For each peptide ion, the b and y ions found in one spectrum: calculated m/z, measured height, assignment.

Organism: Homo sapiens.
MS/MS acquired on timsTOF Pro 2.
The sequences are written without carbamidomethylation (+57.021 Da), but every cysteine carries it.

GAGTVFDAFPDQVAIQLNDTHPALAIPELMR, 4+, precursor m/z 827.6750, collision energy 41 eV
323.173 <45> <y5^2>,
386.203 <58> <b5>,
533.272 <37> <b6>,
555.821 <78> <y10^2>,
624.350 <46> <y11^2>,
645.339 <38> <y5>,
648.299 <26> <b7>,
674.874 <47> <y12^2>,
719.336 <37> <b8>,
732.387 <50> <y13^2>,
789.409 <46> <y14^2>,
829.460 <55> <y7>,
845.951 <53> <y15^2>,
866.404 <32> <b9>,
909.980 <100> <y16^2>,
942.544 <16> <y8>,
966.522 <11> <y17^2>,
1002.041 <34> <y18^2>,
1013.581 <11> <y9>,
1051.575 <38> <y19^2>,
1078.484 <5> <b11>,
1099.529 <40> <b21^2>,
1110.634 <87> <y10>,
1206.543 <33> <b12>,
1221.644 <46> <y22^2>,
1275.635 <26> <b25^2>,
1305.611 <12> <b13>,
1376.648 <26> <b14>

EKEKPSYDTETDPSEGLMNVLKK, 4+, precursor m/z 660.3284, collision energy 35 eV
258.145 <50> <b2>,
275.208 <41> <y2>,
366.725 <64> <y6^2>,
388.292 <26> <y3>,
423.267 <26> <y7^2>,
451.778 <41> <y8^2>,
487.360 <15> <y4>,
489.232 <31> <b8^2>,
515.282 <28> <b4>,
516.299 <17> <y9^2>,
539.756 <33> <b9^2>,
559.816 <50> <y10^2>,
601.403 <36> <y5>,
604.278 <24> <b10^2>,
608.342 <65> <y11^2>,
654.801 <16> <b11^2>,
665.855 <28> <y12^2>,
699.367 <11> <b6>,
712.315 <47> <b12^2>,
716.379 <26> <y13^2>,
732.444 <42> <y6>,
760.841 <38> <b13^2>,
780.901 <34> <y14^2>,
804.357 <20> <b14^2>,
831.424 <23> <y15^2>,
845.528 <24> <y7>,
862.430 <16> <b7>,
868.878 <38> <b15^2>,
888.938 <22> <y16^2>,
897.389 <86> <b16^2>,
902.549 <100> <y8>,
953.931 <14> <b17^2>,
977.457 <29> <b8>,
1019.452 <3> <b18^2>,
1031.592 <29> <y9>,
1062.512 <30> <y19^2>,
1078.505 <11> <b9>,
1118.624 <15> <y10>,
1207.548 <30> <b10>,
1215.677 <44> <y11>,
1423.622 <13> <b12>

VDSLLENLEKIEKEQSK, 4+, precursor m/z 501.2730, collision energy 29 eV
495.285 <69> <y8^2>,
616.348 <74> <y10^2>,
673.370 <69> <y11^2>,
737.891 <51> <y12^2>,
748.384 <44> <y6>,
794.433 <100> <y13^2>,
850.975 <55> <y14^2>,
861.468 <29> <y7>,
989.563 <30> <y8>,
1118.605 <45> <y9>,
1474.775 <6> <y12>